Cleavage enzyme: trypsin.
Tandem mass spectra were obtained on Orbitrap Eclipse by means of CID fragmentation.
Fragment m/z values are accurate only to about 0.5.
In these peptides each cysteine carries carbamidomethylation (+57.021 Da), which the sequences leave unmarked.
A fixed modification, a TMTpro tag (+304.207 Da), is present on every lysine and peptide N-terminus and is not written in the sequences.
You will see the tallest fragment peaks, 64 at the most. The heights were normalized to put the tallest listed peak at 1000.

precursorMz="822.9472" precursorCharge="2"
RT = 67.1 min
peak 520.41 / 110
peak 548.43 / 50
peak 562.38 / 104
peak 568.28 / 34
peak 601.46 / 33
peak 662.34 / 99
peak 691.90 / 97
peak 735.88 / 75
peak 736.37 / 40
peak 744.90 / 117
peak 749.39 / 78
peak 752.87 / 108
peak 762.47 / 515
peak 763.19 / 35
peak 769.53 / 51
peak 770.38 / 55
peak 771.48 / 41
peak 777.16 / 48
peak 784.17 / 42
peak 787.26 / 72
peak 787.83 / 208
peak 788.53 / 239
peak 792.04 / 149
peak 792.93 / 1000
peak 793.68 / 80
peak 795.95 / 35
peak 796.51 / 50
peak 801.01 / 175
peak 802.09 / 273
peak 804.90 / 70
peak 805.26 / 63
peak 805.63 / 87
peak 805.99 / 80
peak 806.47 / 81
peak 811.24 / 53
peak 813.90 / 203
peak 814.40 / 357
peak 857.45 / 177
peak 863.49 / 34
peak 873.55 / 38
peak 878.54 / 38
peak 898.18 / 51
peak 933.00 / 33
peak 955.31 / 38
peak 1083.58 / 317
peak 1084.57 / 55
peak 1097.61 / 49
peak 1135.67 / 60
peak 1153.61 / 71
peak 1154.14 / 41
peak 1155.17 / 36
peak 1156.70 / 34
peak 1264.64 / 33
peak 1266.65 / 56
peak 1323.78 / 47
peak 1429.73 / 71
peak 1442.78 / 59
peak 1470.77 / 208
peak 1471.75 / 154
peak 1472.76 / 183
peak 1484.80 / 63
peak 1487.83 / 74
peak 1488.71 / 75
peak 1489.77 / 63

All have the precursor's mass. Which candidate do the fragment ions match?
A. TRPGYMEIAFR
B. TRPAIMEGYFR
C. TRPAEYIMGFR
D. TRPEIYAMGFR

Answer: D
A count of matched b and y ions gives 6 for A, 7 for B, 9 for C and 11 for D.

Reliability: very likely
Ions assigned:
562.38 → b2+
662.34 → b9++
770.38 → b4-H2O+
788.53 → b4+
813.90 → precursor-H2O++
857.45 → y7+
873.55 → a5+
1083.58 → y9+
1084.57 → y9+ isotope
1135.67 → b7+
1266.65 → b8+
1323.78 → b9+
1442.78 → a10+
1470.77 → b10+
1471.75 → b10+ isotope